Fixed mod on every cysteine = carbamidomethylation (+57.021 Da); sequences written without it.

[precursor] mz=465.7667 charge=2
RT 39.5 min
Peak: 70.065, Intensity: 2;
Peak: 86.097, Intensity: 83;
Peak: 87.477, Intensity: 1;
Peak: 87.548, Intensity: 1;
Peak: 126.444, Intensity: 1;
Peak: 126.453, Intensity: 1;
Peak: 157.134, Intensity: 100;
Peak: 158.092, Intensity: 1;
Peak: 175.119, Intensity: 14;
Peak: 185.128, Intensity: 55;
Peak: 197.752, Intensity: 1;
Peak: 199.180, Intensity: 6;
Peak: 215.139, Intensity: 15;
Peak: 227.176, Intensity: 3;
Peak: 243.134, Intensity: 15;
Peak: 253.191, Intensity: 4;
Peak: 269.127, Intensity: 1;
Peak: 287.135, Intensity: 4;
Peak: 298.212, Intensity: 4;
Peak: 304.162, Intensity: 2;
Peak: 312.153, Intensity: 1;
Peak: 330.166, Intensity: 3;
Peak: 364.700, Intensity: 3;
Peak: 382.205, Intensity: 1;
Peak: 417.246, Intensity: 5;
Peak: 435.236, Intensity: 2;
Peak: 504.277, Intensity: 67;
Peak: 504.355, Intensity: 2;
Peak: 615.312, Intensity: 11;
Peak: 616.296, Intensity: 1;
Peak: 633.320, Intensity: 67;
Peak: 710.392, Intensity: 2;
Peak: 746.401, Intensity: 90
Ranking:
- ALLESLER: near certain, 99%
Formula: C40H71N11O14 | Explained intensity: 97% | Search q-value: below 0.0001 | Protein's organism: Sordaria macrospora | Precursor neutral mass: 929.519 Da
Assigned peaks: imm. L/I 86.097, a_2 157.134, y_1-NH3 158.092, y_1 175.119, b_2 185.128, internal LL-CO 199.180, internal LE-CO 215.139, internal LL 227.176, internal LE 243.134, y_2-NH3 287.135, b_3 298.212, y_2 304.162, internal LES-H2O 312.153, internal LES 330.166, y_6-H2O²⁺ 364.700, y_3 417.246, y_4 504.277, y_5-H2O 615.312, y_5-NH3 616.296, y_5 633.320, y_6 746.401

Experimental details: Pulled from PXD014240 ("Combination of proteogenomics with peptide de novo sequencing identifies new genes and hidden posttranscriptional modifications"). Taxonomy: Sordaria macrospora. Conditions of this sample: strain: R19027 (wild type); genotype: wild type; genome: PRJNA391581; material: mycelium; time: 7 days; medium: BMM liquid medium; method: trypsin digestion, pH 8. The protease used was trypsin.